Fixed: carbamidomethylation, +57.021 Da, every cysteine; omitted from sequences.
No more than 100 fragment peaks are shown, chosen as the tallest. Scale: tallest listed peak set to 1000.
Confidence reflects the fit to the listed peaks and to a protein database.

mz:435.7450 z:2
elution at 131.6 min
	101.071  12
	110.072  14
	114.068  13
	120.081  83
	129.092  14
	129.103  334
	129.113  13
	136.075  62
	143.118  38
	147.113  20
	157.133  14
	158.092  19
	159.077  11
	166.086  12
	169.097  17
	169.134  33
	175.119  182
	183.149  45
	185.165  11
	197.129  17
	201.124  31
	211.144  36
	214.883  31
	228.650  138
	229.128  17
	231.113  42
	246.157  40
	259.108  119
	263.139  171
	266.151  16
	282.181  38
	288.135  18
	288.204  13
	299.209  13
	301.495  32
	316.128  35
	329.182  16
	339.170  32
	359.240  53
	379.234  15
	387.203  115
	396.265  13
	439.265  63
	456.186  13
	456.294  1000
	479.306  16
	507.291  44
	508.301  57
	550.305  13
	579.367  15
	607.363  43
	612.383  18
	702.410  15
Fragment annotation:
* 175.119 = y1
* 246.157 = y2
* 359.240 = y3
* 456.294 = y4
* 228.650 = y4^2
* 612.383 = y6
* 259.108 = b2
* 316.128 = b3
* 158.092 = y1-NH3
* 229.128 = y2-NH3
* 439.265 = y4-NH3
* 231.113 = a2
* 288.135 = a3
* 169.134 = internal VP-CO
* 183.149 = internal PL-CO
* 197.129 = internal VP
* 211.144 = internal PL
* 282.181 = internal PLA
* 101.071 = imm(Q)
* 120.081 = imm(F)
* 129.113 = imm(R)
Leading candidate: (pyro)-QFGVPLAR
Reliability: 99%
PTMs: cyclisation to pyroglutamate on the N-terminus
Precursor mass error: -0.6 ppm
Matched intensity: 61%
Cleavages seen: 6 of 7
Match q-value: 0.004
Observed mass: 869.475 Da
Residues the ladder does not order: Q1-F2

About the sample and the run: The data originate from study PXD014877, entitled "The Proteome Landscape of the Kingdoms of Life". Experimental condition: organism: Gallus gallus; fraction: high-pH fraction 7. Digestion protease: trypsin. Spectra were recorded on Q Exactive using HCD fragmentation.